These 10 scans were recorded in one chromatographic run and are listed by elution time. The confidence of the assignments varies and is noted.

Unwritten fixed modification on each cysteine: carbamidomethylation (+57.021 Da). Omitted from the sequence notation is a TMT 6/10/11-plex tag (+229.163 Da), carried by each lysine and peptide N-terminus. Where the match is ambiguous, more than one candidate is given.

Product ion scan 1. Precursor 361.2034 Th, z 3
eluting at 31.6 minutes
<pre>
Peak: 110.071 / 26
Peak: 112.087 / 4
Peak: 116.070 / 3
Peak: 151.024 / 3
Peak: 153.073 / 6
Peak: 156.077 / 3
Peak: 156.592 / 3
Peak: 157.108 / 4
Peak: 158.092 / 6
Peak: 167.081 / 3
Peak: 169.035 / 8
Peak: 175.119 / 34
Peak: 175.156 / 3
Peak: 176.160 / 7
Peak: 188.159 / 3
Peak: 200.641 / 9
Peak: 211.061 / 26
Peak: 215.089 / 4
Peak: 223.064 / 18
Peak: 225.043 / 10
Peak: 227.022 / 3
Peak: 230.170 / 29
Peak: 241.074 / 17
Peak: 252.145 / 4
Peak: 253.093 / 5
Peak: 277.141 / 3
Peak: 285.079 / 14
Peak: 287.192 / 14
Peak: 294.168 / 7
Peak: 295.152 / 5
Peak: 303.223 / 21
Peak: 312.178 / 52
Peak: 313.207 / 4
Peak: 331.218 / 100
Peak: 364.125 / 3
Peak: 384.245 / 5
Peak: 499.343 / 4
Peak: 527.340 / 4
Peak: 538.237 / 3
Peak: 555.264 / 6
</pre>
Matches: {"TPVQDHR": "95%"}
Assigned peaks: immonium H (110.071), immonium R-NH3 (112.087), y2++ (156.592), y1-H2O+ (157.108), y1-NH3+ (158.092), y1+ (175.119), cleaved tag (230.170), internal DH (253.093), y2-H2O+ (294.168), y2-NH3+ (295.152), a1+ (303.223), y2+ (312.178), b1+ (331.218), a3+ (499.343), b3+ (527.340), y4-NH3+ (538.237), y4+ (555.264)

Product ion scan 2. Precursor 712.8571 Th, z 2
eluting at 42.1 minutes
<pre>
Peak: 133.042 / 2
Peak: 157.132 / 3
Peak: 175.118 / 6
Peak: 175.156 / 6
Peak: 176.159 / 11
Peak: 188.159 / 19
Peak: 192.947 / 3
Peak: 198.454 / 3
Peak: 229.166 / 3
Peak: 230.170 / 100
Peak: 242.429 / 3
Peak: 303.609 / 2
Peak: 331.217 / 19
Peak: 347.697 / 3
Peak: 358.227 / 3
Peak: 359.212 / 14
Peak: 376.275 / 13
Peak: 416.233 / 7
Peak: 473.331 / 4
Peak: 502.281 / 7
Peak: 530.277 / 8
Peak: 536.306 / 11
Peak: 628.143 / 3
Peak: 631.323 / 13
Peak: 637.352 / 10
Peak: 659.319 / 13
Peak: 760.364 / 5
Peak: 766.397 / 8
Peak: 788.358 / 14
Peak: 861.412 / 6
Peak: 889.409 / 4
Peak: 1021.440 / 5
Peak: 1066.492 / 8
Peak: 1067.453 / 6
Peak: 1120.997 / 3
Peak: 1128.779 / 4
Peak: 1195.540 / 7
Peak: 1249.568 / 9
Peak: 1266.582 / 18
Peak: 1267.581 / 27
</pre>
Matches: {"EGNEETCK": "99%"}
Assigned peaks: immonium C(cam) (133.042), cleaved tag (230.170), a1+ (331.217), b1+ (359.212), y1+ (376.275), b2+ (416.233), a3+ (502.281), b3+ (530.277), y2+ (536.306), a4+ (631.323), y3+ (637.352), b4+ (659.319), a5+ (760.364), y4+ (766.397), b5+ (788.358), a6+ (861.412), b6+ (889.409), y7+ (1066.492)

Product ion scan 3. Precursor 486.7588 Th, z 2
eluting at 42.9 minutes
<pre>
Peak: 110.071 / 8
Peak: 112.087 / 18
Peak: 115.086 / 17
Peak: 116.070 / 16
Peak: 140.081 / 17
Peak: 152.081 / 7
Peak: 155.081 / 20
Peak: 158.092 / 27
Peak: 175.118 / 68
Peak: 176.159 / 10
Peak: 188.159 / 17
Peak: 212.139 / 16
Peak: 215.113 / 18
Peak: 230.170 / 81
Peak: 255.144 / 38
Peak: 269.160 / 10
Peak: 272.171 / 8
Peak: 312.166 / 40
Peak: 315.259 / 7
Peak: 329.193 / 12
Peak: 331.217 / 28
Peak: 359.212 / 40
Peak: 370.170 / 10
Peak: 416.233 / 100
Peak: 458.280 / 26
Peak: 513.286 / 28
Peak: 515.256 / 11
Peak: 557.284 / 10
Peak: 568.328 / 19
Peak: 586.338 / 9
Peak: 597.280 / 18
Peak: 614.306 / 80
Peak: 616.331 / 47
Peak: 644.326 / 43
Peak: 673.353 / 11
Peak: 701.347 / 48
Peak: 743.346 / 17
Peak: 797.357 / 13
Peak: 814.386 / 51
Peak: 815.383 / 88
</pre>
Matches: {"EGPMGPR": "99%"}
Assigned peaks: immonium R-NH3 (112.087), internal GP (155.081), y1-NH3+ (158.092), y1+ (175.118), cleaved tag (230.170), y2-NH3+ (255.144), y2+ (272.171), y3-NH3+ (312.166), y3+ (329.193), a1+ (331.217), b1+ (359.212), b2+ (416.233), b3+ (513.286), y5+ (557.284), y6-NH3+ (597.280), y6+ (614.306), a4+ (616.331), b4+ (644.326), a5+ (673.353), b5+ (701.347)

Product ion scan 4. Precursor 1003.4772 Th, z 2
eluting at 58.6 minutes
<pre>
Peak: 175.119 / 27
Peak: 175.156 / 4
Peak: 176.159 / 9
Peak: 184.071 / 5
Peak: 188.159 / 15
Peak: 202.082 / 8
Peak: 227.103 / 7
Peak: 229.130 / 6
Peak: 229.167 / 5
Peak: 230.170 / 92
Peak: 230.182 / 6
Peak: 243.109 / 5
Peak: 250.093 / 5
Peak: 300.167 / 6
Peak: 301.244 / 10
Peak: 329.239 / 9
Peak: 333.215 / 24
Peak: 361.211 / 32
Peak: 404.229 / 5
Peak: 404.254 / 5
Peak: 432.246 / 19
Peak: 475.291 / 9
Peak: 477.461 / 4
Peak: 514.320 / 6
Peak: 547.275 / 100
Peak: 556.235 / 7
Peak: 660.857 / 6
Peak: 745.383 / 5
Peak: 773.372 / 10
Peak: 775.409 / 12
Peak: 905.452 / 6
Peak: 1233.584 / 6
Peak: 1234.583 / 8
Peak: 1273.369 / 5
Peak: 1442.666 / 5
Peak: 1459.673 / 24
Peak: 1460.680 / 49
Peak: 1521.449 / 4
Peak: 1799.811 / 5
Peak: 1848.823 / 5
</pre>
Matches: {"MADPESNQEAVNSSAAR": "90%"}
Assigned peaks: y1+ (175.119), internal SN-H2O (184.071), internal SN (202.082), internal PE (227.103), y2-NH3+ (229.130), cleaved tag (230.170), internal NQ (243.109), y3-NH3+ (300.167), a1+ (333.215), b1+ (361.211), y4+ (404.229), a2+ (404.254), b2+ (432.246), b3+ (547.275), internal PESNQ (556.235), b5+ (773.372), y8+ (775.409), y12+ (1233.584), y12+ iso1 (1234.583), y14-NH3+ (1442.666), y14+ (1459.673)

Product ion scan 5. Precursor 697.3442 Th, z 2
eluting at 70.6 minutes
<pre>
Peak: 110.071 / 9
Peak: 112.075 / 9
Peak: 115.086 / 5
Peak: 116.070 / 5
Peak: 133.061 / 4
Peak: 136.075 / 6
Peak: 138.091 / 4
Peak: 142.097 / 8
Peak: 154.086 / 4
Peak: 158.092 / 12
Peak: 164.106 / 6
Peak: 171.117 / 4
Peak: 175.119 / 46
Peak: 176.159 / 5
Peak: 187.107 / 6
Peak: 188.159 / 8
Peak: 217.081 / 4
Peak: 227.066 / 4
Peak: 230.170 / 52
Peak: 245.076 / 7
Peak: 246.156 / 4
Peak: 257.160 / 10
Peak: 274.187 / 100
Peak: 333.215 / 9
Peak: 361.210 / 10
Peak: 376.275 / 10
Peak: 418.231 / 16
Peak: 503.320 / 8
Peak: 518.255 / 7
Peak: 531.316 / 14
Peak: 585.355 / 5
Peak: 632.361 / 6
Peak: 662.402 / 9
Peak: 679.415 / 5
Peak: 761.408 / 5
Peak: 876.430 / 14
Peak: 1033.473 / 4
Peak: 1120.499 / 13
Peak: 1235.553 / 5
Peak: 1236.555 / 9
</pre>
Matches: {"MGLTEDEDVR": "99%"}
Assigned peaks: y1-NH3+ (158.092), y1+ (175.119), internal ED-CO (217.081), internal ED-H2O (227.066), cleaved tag (230.170), internal ED (245.076), y2-NH3+ (257.160), y2+ (274.187), a1+ (333.215), b1+ (361.210), b2+ (418.231), a3+ (503.320), y4+ (518.255), b3+ (531.316), b4+ (632.361), b5+ (761.408), b6+ (876.430), y9+ (1033.473), b8+ (1120.499)

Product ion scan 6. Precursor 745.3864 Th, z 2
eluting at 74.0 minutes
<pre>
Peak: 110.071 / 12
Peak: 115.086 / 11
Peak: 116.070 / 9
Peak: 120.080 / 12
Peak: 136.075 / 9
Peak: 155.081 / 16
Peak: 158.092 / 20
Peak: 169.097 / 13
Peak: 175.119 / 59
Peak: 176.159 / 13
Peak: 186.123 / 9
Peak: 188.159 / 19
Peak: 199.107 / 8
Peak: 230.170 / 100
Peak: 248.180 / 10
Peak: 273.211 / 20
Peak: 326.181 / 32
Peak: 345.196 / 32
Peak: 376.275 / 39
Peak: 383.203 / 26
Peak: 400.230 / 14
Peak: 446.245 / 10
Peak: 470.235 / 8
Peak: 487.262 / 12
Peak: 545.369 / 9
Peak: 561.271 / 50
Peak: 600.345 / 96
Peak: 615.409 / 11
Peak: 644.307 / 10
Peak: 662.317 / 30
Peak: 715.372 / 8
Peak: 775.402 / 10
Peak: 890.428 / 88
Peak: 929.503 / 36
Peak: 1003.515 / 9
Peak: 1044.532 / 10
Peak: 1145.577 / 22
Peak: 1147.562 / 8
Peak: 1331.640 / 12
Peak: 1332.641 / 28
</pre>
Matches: {"DTDTLDLSGPAR": "99%"}
Assigned peaks: internal GP (155.081), y1-NH3+ (158.092), internal PA (169.097), y1+ (175.119), cleaved tag (230.170), y3-NH3+ (326.181), b1+ (345.196), y4-NH3+ (383.203), y4+ (400.230), b2+ (446.245), y5-NH3+ (470.235), y5+ (487.262), b3+ (561.271), y6+ (600.345), b4-H2O+ (644.307), b4+ (662.317), y7+ (715.372), b5+ (775.402), b6+ (890.428), y9+ (929.503), b7+ (1003.515), y10+ (1044.532), y11+ (1145.577), b9+ (1147.562)

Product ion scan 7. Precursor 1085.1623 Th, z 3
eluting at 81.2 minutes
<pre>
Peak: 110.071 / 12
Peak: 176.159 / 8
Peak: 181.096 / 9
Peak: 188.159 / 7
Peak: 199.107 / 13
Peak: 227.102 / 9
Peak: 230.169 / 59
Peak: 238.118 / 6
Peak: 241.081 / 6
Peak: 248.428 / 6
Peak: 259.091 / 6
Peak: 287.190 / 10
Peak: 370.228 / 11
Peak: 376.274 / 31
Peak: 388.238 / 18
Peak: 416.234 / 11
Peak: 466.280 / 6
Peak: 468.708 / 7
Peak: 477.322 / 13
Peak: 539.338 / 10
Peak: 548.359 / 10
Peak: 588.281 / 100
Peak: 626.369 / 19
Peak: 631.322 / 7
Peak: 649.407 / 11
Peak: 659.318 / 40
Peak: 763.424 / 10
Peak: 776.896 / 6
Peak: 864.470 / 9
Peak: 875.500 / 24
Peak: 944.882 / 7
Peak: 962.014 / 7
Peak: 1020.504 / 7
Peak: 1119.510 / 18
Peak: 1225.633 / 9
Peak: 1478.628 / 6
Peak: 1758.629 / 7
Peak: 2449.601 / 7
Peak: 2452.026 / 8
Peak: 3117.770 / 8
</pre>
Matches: {"GEGDAPFSEPGTTSTQRPS[+79.9663]S[+79.9663]PETATK": "15%", "GEGDAPFSEPGTTS[+79.9663]TQRPSS[+79.9663]PETATK": "15%", "GEGDAPFSEPGT[+79.9663]TSTQRPSS[+79.9663]PETATK": "10%", "GEGDAPFSEPGTT[+79.9663]STQRPSS[+79.9663]PETATK": "10%", "none of these": "50%"}
The site of the modification is ambiguous.
Assigned peaks for the leading candidate: internal EP-CO (199.107), internal EP (227.102), cleaved tag (230.169), b1+ (287.190), y1+ (376.274), a2+ (388.238), b2+ (416.234), y2+ (477.322), y3+ (548.359), b4+ (588.281), a5+ (631.322), y4+ (649.407), b5+ (659.318), y6+ (875.500), b9+ (1119.510)

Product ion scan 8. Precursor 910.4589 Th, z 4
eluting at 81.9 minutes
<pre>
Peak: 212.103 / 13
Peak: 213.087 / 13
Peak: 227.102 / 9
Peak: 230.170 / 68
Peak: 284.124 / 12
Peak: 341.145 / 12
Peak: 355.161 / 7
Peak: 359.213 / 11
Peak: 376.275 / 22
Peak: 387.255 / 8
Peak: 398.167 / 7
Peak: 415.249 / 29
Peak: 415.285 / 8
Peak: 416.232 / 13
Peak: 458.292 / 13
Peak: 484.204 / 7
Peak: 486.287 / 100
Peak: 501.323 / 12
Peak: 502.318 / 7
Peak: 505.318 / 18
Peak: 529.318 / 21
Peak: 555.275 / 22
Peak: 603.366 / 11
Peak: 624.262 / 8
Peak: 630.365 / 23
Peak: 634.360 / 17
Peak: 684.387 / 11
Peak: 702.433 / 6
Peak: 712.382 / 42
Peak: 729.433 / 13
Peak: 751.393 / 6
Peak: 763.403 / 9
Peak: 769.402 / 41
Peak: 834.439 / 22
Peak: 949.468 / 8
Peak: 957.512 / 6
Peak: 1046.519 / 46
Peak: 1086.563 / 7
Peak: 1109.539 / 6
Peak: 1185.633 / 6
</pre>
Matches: {"GGAAPEGPNEAEVTSGKPEQEVPDAEEEK": "90%"}
Assigned peaks: internal PN (212.103), internal PD (213.087), internal PE (227.102), cleaved tag (230.170), internal PEG (284.124), internal PNE (341.145), internal PEQ (355.161), y1+ (376.275), a3+ (387.255), internal EGPN (398.167), b3+ (415.249), internal GK (415.285), a4+ (458.292), internal PEQE (484.204), b4+ (486.287), internal SGK (502.318), y2+ (505.318), internal TSGK (603.366), internal PEGPNE (624.262), y3+ (634.360), a6+ (684.387), b6+ (712.382), b7-H2O+ (751.393), y4+ (763.403), b7+ (769.402), y5+ (834.439), y6+ (949.468), y7+ (1046.519), b10+ (1109.539)

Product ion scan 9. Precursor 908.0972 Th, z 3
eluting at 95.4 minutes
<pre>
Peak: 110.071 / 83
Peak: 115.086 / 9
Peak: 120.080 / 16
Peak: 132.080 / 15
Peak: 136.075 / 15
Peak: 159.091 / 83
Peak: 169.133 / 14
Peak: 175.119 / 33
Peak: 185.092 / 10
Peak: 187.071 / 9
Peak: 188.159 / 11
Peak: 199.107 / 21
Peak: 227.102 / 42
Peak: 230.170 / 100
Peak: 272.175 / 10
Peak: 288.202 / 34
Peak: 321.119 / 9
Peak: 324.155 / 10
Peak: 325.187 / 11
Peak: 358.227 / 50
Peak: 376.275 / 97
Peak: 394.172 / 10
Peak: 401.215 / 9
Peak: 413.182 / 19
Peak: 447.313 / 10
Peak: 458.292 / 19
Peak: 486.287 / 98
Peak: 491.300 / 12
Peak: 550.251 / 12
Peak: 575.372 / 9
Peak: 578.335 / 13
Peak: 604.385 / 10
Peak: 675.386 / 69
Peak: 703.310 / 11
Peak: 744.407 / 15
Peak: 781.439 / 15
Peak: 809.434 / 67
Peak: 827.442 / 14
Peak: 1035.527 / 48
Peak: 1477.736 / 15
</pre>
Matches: {"QQPPEPEWIGDGESTS[+79.9663]PSDK": "85%", "none of these": "15%"}
Assigned peaks: immonium W (159.091), internal PS (185.092), internal GE (187.071), internal PE-CO (199.107), internal PE (227.102), cleaved tag (230.170), internal PPE (324.155), b1+ (358.227), y1+ (376.275), y5-NH3++ (413.182), a2+ (458.292), b2+ (486.287), y2+ (491.300), internal PPEPE (550.251), y3+ (578.335), y4+ (675.386), y5-H3PO4+ (744.407), a5+ (781.439), b5+ (809.434), b7+ (1035.527)

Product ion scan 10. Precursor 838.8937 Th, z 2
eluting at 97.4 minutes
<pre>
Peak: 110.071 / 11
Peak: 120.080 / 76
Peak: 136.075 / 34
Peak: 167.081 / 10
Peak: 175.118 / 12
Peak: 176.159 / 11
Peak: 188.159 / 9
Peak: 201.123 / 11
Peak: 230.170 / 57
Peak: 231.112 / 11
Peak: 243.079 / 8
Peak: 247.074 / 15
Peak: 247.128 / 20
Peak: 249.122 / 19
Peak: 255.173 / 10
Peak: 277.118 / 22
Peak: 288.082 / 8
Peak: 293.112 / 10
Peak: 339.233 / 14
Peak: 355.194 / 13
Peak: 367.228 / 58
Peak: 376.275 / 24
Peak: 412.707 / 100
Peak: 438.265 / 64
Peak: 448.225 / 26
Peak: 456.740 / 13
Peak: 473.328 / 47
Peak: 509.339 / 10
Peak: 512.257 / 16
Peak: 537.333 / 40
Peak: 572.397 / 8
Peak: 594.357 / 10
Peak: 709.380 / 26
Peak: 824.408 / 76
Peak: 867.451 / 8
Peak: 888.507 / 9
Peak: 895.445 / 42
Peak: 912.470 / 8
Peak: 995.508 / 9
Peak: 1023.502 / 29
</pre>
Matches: {"HAVGDDAQFEMDI": "99%"}
Assigned peaks: immonium H (110.071), immonium F (120.080), cleaved tag (230.170), internal MD (247.074), y2+ (247.128), internal FE-CO (249.122), internal FE (277.118), internal GDD (288.082), a1+ (339.233), b1+ (367.228), b6++ (412.707), b2+ (438.265), b7++ (448.225), a3+ (509.339), b8++ (512.257), b3+ (537.333), b4+ (594.357), b5+ (709.380), b6+ (824.408), a7+ (867.451), b7+ (895.445), a8+ (995.508), b8+ (1023.502)

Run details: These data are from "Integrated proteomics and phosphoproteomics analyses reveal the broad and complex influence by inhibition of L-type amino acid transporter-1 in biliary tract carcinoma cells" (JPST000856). Sample origin: Homo sapiens. Conditions of this sample: strain: KKU-213; material: biliary tract cancer cells; extract: whole proteome. Proteins were cut into peptides with trypsin. Analysis was carried out on Q Exactive.